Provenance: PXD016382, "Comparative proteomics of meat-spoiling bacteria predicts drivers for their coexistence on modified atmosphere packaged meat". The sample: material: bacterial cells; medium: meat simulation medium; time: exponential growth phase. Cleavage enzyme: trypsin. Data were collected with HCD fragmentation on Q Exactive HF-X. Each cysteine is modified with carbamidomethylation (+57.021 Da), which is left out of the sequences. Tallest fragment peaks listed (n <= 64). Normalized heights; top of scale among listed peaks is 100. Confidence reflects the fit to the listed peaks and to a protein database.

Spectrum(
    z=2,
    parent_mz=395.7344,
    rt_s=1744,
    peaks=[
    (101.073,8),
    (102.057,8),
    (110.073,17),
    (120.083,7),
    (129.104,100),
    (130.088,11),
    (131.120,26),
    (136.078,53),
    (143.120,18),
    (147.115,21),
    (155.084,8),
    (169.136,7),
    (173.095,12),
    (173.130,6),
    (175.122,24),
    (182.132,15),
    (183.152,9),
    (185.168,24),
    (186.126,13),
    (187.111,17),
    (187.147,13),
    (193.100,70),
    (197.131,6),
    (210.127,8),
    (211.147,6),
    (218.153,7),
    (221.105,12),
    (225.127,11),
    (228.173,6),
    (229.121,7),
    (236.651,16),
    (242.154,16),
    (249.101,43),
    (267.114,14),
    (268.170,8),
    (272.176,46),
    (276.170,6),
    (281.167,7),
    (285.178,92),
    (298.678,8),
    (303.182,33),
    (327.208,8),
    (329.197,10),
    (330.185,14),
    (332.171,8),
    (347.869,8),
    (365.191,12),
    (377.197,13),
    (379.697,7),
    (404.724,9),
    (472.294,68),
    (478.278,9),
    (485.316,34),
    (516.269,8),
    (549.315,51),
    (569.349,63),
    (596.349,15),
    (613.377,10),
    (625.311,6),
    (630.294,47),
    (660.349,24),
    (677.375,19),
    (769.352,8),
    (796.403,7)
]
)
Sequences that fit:
* IQALM(ox)AK, 0.90
Modified residues: oxidation on M5 | Chemical formula: C34H63N9O10S | Bond coverage: 6 of 6 | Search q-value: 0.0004
Ion assignments:
y1-H2O 129.104
y5 549.315
y5-CH4SO 485.316
y6-NH3 660.349
y1 147.115
y6 677.375
b2 242.154
y3 365.191
b2-NH3 225.127
y1-NH3 130.088
y6-CH4SO 613.377
y4 478.278
imm Q 101.073
y2 218.153